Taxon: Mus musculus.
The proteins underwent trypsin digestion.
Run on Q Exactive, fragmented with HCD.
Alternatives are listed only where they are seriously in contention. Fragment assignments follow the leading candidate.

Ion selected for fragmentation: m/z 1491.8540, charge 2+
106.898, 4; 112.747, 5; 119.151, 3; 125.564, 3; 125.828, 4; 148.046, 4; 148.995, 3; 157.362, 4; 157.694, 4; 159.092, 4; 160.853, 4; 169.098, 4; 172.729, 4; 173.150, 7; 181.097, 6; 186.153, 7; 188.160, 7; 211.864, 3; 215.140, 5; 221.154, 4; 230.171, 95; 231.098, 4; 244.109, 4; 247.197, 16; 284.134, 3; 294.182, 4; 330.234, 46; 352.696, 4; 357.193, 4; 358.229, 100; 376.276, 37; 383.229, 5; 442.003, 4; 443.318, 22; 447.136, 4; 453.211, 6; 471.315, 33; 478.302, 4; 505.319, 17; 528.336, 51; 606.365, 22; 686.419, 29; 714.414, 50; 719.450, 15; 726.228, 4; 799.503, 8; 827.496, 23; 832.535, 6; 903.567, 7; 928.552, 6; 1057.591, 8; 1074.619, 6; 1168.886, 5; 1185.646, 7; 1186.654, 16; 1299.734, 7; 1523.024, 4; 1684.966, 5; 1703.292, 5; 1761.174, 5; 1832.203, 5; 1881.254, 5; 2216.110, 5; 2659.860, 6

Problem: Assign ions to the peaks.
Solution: 376.276 is y1 | 505.319 is y2 | 606.365 is y3 | 719.450 is y4 | 832.535 is y5 | 903.567 is y6 | 1684.966 is y15 | 358.229 is b1 | 471.315 is b2 | 528.336 is b3 | 714.414 is b4 | 827.496 is b5 | 928.552 is b6 | 1057.591 is b7 | 1185.646 is b8 | 330.234 is a1 | 443.318 is a2 | 686.419 is a4 | 799.503 is a5 | 169.098 is AP internal | 215.140 is LT internal | 231.098 is TE internal | 244.109 is GW internal | 357.193 is IGW internal | 383.229 is APTL internal | 159.092 is imm. W | 230.171 is whole tag

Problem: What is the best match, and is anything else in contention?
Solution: (tmt)-QIGWLTEQLPSGGTAPTLALLTEK(tmt) [0.99]

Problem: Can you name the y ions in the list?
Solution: y1, y2, y3, y4, y5, y6 and y15.

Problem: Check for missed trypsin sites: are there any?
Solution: No missed cleavages.

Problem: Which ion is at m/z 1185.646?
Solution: The peak at m/z 1185.646 is the ion b8, which here means the first 8 residues (QIGWLTEQ), charge 1+.